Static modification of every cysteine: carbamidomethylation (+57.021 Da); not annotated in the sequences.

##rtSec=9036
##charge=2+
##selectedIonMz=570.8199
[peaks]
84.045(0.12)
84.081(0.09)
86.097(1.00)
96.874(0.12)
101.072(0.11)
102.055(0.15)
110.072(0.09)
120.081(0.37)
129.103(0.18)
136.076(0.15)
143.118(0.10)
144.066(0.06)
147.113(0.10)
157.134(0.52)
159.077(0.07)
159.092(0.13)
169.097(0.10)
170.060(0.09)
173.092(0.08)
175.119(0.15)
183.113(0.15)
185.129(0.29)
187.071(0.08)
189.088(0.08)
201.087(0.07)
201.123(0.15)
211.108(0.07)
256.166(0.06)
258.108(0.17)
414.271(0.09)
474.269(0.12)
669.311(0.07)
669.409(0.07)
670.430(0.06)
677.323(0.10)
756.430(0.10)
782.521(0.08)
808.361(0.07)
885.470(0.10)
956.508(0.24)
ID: ALAEYYAVLK [90%]
Chemical formula: C55H85N11O15 | Calculated monoisotopic mass: 1139.6227 Da | Error: +2.3 ppm | Matched intensity: 54% | Cleavages seen: 4 of 9 | Measured neutral mass: 1139.625 Da | Residues the ladder does not order: A1-L2, Y5-L9
Peak identities:
86.097,Imm-L/I
157.134,a2
185.129,b2
956.508,y8
129.103,y1-H2O
102.055,Imm-E
136.076,Imm-Y
84.045,Imm-E-H2O
756.430,y6
885.470,y7
147.113,y1
84.081,Imm-K-NH3
173.092,int AE-CO
201.087,int AE
256.166,b3

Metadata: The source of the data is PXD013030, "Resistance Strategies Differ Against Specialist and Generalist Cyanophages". Experimental condition: organism: Synechococcus; treatment: cyanophage infection. Enzyme: trypsin. Data were collected with HCD fragmentation on Q Exactive.